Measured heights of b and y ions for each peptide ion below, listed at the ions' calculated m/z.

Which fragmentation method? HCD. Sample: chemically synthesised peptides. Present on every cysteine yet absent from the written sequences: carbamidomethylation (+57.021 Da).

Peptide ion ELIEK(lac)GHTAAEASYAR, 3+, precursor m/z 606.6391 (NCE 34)
175.1190|35 y1
243.1339|59 b2
246.1561|12 y2
248.6293|2 y4^2
356.2180|4 b3
409.2194|20 y3
496.2514|48 y4
538.7596|22 y10^2
567.2885|64 y5
667.3284|56 y12^2
696.3311|47 y6
731.8497|51 y13^2
767.3682|72 y7
788.3917|51 y14^2
838.4053|82 y8
844.9338|3 y15^2
939.4531|100 y9
1076.5120|18 y10
1133.5334|42 y11
1333.6495|6 y12

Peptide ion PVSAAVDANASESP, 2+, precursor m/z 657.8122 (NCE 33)
116.0706|97 y1
197.1284|22 b2
203.1026|100 y2
284.1605|16 b3
332.1452|2 y3
355.1976|17 b4
426.2347|44 b5
525.3031|30 b6
640.3301|43 b7
711.3672|16 b8
825.4101|20 b9
896.4472|19 b10
983.4792|6 b11

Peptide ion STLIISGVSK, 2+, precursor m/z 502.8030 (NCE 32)
147.1128|22 y1
189.0870|36 b2
234.1448|29 y2
239.1370|1 y5^2
295.6790|1 y6^2
302.1711|25 b3
352.2211|6 y7^2
390.2347|22 y4
408.7631|3 y8^2
415.2551|10 b4
477.2667|48 y5
590.3508|100 y6
703.4349|74 y7
816.5189|49 y8
917.5666|1 y9

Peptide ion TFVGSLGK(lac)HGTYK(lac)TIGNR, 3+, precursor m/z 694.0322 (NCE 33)
175.1190|100 y1
249.1234|11 b2
348.1918|42 b3
492.2453|8 b5
605.3293|12 b6
738.3837|12 y12^2
760.4312|14 y6
999.5258|23 b9

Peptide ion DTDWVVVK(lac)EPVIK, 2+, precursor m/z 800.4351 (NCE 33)
147.1128|43 y1
217.0819|12 b2
260.1969|27 y2
332.1089|36 b3
359.2653|15 y3
456.3181|100 y4
518.1882|39 b4
585.3607|21 y5
617.2566|30 b5
716.3250|6 b6
785.4767|36 y6
884.5452|49 y7
983.6136|82 y8
1082.6820|34 y9

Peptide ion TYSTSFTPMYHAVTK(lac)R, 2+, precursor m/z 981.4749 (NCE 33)
175.1190|7 y1
265.1183|15 b2
352.1503|6 b3
375.2350|3 y2
476.2827|8 y3
540.2300|1 b5
575.3511|7 y4
587.8055|14 y9^2
638.3293|4 y10^2
646.3882|15 y5
687.2985|2 b6
711.8635|2 y11^2
783.4471|20 y6
805.9034|3 y13^2
849.4194|3 y14^2
946.5105|11 y7
1077.5510|6 y8
1174.6038|100 y9
1275.6514|26 y10
1316.5616|1 b11
1387.5988|1 b12
1422.7198|16 y11
1509.7518|12 y12
1610.7996|4 y13
1697.8315|8 y14